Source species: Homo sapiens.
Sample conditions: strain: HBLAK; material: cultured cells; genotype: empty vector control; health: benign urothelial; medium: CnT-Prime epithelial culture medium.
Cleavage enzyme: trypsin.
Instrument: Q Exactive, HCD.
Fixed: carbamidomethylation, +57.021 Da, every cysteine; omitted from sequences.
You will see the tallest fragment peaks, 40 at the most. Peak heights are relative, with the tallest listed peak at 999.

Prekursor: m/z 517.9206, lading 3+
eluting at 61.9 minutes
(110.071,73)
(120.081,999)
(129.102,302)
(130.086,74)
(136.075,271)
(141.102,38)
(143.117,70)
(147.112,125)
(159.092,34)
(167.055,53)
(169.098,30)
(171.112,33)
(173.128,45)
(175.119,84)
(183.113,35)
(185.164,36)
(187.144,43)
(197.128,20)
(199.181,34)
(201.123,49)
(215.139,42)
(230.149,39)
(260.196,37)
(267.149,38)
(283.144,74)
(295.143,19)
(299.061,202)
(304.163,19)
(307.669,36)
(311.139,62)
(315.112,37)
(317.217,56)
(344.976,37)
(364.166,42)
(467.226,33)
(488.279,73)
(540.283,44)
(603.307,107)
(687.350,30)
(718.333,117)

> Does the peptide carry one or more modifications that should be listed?
No, nothing to report.

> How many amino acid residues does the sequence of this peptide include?
Its length is 13 residues.

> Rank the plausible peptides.
TKYFFFDDGNGLK [99%]

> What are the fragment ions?
Imm-F (120.081) | y(1)-H2O (129.102) | Imm-Y (136.075) | y(1) (147.112) | y(7) (718.333) | y(6) (603.307) | y(1)-NH3 (130.086) | internal-YF-CO (283.144) | y(5) (488.279) | internal-GL-CO (143.117) | internal-YF (311.139) | y(3) (317.217) | b(4) (540.283) | b(2) (230.149) | internal-FF-CO (267.149) | y(2) (260.196) | internal-GL (171.112) | b(5) (687.350) | internal-FF (295.143)

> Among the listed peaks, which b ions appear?
b2, b4 and b5.

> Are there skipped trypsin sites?
The sequence shows 1: after K2.